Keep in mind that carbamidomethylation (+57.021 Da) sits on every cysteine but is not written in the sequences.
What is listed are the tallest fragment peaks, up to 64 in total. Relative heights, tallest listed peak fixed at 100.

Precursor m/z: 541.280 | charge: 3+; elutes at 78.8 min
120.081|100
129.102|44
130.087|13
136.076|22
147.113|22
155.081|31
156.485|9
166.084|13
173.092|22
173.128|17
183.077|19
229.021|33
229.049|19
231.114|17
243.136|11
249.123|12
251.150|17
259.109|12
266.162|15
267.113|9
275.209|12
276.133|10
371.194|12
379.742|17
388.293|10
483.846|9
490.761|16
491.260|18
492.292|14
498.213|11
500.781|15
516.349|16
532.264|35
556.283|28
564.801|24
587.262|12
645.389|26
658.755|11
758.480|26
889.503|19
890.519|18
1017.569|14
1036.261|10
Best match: EAEFQQMLEQLKK - moderate / EAEFQQMIEQLKK - very low
The I/L forms fit the peaks equally well.
Precursor neutral mass: 1620.818 Da
Annotated peaks under the best match:
ion	m/z
immonium F	120.08
y1-H2O	129.10
y1-NH3	130.09
y1	147.11
a2	173.09
b2-H2O	183.08
internal LE	243.14
y2	275.21
internal FQ	276.13
internal LEQ	371.19
y6²⁺	379.74
y3	388.29
y8-NH3²⁺	500.78
y4	516.35
y9-NH3²⁺	564.80
y5	645.39
y6	758.48
y7	889.50
y8	1017.57

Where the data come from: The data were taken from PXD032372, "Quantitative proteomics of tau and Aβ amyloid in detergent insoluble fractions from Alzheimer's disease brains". Species: Homo sapiens. Sample details: material: frontal cortex; clinical group: Alzheimer's disease. Enzymatic digestion was performed using trypsin. Fragmentation: HCD; instrument: Orbitrap Eclipse.